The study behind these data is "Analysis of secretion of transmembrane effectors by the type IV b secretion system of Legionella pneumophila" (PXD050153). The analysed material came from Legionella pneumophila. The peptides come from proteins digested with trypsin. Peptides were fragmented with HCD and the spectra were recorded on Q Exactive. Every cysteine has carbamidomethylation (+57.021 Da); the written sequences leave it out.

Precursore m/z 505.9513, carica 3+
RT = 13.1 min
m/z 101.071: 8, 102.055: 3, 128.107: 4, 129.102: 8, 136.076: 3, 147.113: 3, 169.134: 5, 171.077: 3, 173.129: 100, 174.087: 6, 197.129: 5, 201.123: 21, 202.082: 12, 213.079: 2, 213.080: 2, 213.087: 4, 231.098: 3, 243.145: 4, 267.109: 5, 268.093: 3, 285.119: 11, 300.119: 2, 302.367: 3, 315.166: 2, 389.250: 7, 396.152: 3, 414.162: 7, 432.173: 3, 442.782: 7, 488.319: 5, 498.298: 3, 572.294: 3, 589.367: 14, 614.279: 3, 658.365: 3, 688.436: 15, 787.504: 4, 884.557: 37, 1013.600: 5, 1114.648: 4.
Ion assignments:
147.113  y1
389.250  y3
488.319  y4
589.367  y5
688.436  y6
787.504  y7
884.557  y8
442.782  y8^2
1013.600  y9
1114.648  y10
658.365  y12^2
201.123  b2
315.166  b3
129.102  y1-H2O
498.298  y9-H2O^2
614.279  b6-H2O
173.129  a2
169.134  int. PV-CO
174.087  int. NS-CO
197.129  int. PV
202.082  int. NS
213.087  int. TE-H2O
231.098  int. TE
243.145  int. NK
432.173  int. NSTE
102.055  imm E
ID: TVNSTEPVVTVNKK
Chance of being right: 0.99
Molecular formula: C65H114N18O23
Monoisotopic mass: 1514.8304 Da
Mass error: +1.1 ppm
Backbone bonds with an ion: 11 of 13
Precursor neutral mass: 1514.832 Da
Stretches of unproven order: T1-V2, N12-K13